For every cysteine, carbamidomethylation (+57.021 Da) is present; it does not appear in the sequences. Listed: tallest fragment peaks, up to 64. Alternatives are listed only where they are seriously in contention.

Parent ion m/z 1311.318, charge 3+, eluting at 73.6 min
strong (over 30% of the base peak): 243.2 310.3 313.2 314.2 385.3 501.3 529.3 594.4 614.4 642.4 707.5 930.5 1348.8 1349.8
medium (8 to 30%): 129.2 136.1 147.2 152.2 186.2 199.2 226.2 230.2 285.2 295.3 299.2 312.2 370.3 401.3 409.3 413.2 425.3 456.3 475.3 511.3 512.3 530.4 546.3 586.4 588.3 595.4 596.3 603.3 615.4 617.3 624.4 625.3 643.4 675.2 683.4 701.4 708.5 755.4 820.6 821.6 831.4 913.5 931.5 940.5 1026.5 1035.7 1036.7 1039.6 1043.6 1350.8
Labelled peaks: 147.2 y1 +K, 310.3 y2 +Y, 409.3 y3 +V, 594.4 y5 +GQ, 707.5 y6 +I, 820.6 y7 +I, 1035.7 y9 +SQ, 1348.8 y12 +PTD, 243.2 b2 +NQ, 314.2 b3 +A, 385.3 b4 +A, 456.3 b5 +A, 603.3 b6 +M(+15.99), 831.4 b9 +GGN, 930.5 b10 +V, 1043.6 b11 +I, 129.2 y1-H2O, 226.2 b2-NH3, 586.4 b6-NH3, 642.4 b7-H2O, 913.5 b10-NH3, 136.1 immonium Y, 595.4 y5 M+1, 643.4 b7-H2O M+1, 708.5 y6 M+1, 821.6 y7 M+1, 931.5 b10 M+1, 1036.7 y9 M+1, 1349.8 y12 M+1
Proposed peptide: NQAAAM(+15.99)GGNVIYGISSPSQGMLSSFVPTDSQIIGQVYK
Confidence in the match: very likely
Other possibilities: -
Chemical formula: C171H271N45O57S2
Theoretical neutral mass: 3930.9132 Da
Matched intensity: 55%
Source protein: Uncharacterized protein YjeI (yjeI, P0AF70)
Protein positions: 77-114
Protein's organism: Escherichia coli

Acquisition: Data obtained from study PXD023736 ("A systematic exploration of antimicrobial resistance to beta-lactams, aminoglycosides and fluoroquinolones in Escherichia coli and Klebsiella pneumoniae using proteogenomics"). Derived from Escherichia coli. Clinical Escherichia coli and Klebsiella pneumoniae isolates were profiled by whole genome sequencing, broth microdilution susceptibility testing and shotgun proteomics to see which antimicrobial resistance proteins can be detected by LC-MS/MS and explain resistance to beta-lactams, aminoglycosides and fluoroquinolones. Protein abundances, including porins, were compared between resistant and susceptible isolates. Conditions of this sample: material: cell pellet; medium: Mueller-Hinton II broth; time: overnight culture. Proteolysis: trypsin. The fragmentation method was HCD, and the measurements were made on Orbitrap Fusion Lumos. Expect fragment mass errors of up to 0.5 m/z.